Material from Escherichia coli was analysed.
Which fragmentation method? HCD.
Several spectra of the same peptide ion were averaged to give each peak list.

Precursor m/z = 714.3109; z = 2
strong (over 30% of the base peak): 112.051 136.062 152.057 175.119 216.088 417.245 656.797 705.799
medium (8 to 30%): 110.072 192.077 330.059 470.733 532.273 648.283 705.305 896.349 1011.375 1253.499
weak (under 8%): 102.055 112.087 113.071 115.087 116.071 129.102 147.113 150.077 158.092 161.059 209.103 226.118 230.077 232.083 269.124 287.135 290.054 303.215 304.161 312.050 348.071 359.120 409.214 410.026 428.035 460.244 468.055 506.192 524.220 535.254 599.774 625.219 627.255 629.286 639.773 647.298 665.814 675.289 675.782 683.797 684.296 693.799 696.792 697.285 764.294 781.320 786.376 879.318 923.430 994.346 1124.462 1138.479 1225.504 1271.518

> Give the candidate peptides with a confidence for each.
  DNEEHRDDIER (secure)

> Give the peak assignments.
imm. E 102.06
imm. H 110.07
imm. R-NH3 112.09
y1-NH3 158.09
y1 175.12
b2 230.08
y2-NH3 287.14
y2 304.16
b3 359.12
y3 417.25
y7++ 470.73
b8++ 506.19
int. HRDD 524.22
y4 532.27
y8++ 535.25
y9++ 599.77
b5 625.22
b10++ 627.26
y5-H2O 629.29
y5 647.30
y10-NH3++ 648.28
y10++ 656.80
precursor-H2O++ 705.31
precursor-NH3++ 705.80
b6-NH3 764.29
b6 781.32
y6-NH3 786.38
b7-NH3 879.32
b7 896.35
y7-NH3 923.43
b8-NH3 994.35
b8 1011.38
b9 1124.46
a10 1225.50
b10 1253.50

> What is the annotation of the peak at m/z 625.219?
That peak, m/z 625.219, is b5: the first 5 residues (DNEEH), charge 1+.

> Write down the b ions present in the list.
b2, b3, b5, b6, b7, b8, b9 and b10.

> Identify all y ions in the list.
y1, y2, y3, y4, y5, y7, y8, y9 and y10.

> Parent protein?
Cardiolipin synthase B (clsB, P0AA84), residues 200 to 210.